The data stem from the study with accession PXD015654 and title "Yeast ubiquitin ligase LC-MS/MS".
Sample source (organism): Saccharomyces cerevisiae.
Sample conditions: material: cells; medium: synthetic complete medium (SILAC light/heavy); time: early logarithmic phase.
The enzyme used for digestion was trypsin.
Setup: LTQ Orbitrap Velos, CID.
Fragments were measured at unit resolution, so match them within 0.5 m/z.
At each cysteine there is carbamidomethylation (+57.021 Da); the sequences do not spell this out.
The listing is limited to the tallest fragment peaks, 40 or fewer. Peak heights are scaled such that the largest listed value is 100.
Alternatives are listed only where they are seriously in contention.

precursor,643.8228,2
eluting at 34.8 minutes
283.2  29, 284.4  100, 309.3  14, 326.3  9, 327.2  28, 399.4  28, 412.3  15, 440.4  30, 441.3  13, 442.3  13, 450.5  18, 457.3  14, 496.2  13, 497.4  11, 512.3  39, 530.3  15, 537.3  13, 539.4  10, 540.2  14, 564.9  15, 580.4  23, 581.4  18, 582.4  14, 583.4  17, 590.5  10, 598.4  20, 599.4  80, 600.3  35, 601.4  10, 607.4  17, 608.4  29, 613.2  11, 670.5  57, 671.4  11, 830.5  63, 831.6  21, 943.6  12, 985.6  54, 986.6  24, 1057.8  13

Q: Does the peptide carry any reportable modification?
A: Yes, it bears a heavy SILAC label on R11.

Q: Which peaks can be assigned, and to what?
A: y2 = 284.4; b3-H2O = 326.3; b3-NH3 = 327.2; y3 = 399.4; b4-NH3 = 440.4; b4 = 457.3; y4 = 512.3; y5 = 599.4; y5 iso1 = 600.3; y6 = 670.5; y7 = 830.5; y7 iso1 = 831.6; y8 = 943.6; b9-H2O = 985.6; y9 = 1057.8

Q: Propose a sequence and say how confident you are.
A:
1. QTNLCASLDVR(+10.01) [confident]

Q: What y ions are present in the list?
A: y2, y3, y4, y5, y6, y7, y8 and y9.